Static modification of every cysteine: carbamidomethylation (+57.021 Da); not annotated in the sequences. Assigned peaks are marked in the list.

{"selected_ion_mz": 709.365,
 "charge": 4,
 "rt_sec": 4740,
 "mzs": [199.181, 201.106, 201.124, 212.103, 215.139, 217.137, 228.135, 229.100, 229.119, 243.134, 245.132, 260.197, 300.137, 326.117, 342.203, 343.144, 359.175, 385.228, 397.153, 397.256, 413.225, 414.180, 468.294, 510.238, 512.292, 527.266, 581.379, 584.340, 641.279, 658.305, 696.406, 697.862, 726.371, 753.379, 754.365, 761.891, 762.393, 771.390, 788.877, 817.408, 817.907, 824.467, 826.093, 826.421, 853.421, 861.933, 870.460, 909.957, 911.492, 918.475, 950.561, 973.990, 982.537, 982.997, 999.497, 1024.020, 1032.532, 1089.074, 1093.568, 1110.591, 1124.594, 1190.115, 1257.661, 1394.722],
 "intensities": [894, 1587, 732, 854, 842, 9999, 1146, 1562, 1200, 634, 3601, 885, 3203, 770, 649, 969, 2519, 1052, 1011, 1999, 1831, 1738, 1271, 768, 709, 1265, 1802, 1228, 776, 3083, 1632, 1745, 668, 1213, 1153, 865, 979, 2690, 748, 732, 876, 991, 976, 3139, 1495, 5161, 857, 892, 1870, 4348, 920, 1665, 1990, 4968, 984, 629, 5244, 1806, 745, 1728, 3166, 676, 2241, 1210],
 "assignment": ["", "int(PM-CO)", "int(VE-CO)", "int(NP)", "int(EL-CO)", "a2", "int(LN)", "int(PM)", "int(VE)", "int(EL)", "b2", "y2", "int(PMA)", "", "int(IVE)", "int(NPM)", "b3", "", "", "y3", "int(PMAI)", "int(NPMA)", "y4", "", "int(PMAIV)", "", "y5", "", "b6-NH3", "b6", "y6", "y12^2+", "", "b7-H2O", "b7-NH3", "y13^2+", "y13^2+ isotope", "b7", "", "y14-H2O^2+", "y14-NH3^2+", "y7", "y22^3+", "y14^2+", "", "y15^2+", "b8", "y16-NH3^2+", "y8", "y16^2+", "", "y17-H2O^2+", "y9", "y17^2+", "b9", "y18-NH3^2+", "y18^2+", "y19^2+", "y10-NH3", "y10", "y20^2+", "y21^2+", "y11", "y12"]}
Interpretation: MLNPMAIVELAEQHFQASQDLAHLK
P(correct): 0.99
Calculated monoisotopic mass: 2833.4255 Da; Bonds covered: 22 of 24; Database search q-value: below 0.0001; Protein match: Coenzyme A biosynthesis bifunctional protein CoaBC (coaBC, A0A6L9JRG8); Position in protein: 168-192; Residues the ladder does not order: M1-L2, L24-K25

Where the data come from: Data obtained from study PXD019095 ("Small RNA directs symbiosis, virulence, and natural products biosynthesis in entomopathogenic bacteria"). Organism: Photorhabdus laumondii. enzyme=trypsin. Which instrument? Q Exactive.